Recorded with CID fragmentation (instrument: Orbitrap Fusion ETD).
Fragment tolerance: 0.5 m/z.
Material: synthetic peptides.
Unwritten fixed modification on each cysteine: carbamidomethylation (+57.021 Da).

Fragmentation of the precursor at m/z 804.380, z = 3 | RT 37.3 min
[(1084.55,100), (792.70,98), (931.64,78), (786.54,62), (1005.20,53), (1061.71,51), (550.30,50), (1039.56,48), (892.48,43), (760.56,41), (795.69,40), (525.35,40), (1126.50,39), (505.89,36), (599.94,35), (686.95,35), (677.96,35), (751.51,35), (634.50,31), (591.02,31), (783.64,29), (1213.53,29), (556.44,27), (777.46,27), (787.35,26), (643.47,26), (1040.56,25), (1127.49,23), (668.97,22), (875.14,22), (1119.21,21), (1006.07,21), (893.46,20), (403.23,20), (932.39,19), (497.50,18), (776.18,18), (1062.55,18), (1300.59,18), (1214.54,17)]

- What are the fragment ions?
  403.23	y3 +IDR
550.30	y4 +F
777.46	y6 +NL
892.48	y7 +D
1039.56	y8 +F
1126.50	y9 +S
1213.53	y10 +S
1300.59	y11 +S
505.89	b9++
556.44	b10++ +T
599.94	b11++ +S
643.47	b12++ +S
686.95	b13++ +S
760.56	b14++ +F
875.14	b16++ +DN
931.64	b17++ +L
1005.20	b18++ +F
1061.71	b19++ +I
1119.21	b20++ +D
591.02	b11-H2O++
634.50	b12-H2O++
677.96	b13-H2O++
751.51	b14-H2O++
893.46	y7 iso1
1040.56	y8 iso1
1127.49	y9 iso1
1214.54	y10 iso1

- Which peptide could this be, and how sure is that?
  HRVSSQAEDTSSSFDNLFIDR
Assignment confidence: very high, 99%